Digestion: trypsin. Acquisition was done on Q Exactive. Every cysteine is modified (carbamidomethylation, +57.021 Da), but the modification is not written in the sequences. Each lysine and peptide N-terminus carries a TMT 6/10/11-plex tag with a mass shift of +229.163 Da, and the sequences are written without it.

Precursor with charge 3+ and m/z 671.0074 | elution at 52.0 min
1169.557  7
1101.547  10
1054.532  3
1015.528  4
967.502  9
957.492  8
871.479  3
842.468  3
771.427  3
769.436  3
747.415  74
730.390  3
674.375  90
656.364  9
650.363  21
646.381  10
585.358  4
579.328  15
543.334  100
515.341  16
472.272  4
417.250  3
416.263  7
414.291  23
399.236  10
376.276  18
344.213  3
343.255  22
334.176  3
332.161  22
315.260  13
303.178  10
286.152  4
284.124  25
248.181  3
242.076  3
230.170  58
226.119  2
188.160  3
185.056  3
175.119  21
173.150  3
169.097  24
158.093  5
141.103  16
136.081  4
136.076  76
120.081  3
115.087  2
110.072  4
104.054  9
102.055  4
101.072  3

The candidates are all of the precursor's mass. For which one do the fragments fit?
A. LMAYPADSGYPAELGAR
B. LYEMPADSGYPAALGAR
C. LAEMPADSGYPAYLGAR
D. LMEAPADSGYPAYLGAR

It's C: LAEMPADSGYPAYLGAR. b and y ions matched to peaks: 4 for A, 4 for B, 17 for C and 15 for D.

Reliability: high, 99%
Explained peaks:
mz,ion
543.334,b3
674.375,b4
136.076,imm(Y)
747.415,y7
230.170,whole tag
284.124,internal PAD
169.097,internal PA
414.291,b2
332.161,internal YPA
343.255,b1
175.119,y1
650.363,y6
141.103,internal PA-CO
515.341,a3
579.328,y5
315.260,a1
399.236,y4-NH3
303.178,y3
1101.547,b9
646.381,a4
656.364,b4-H2O
967.502,y9
104.054,imm(M)
957.492,b7
1169.557,y11
416.263,y4
158.093,y1-NH3
286.152,y3-NH3
102.055,imm(E)
1054.532,y10
842.468,b6
334.176,internal YLG
771.427,b5
730.390,y7-NH3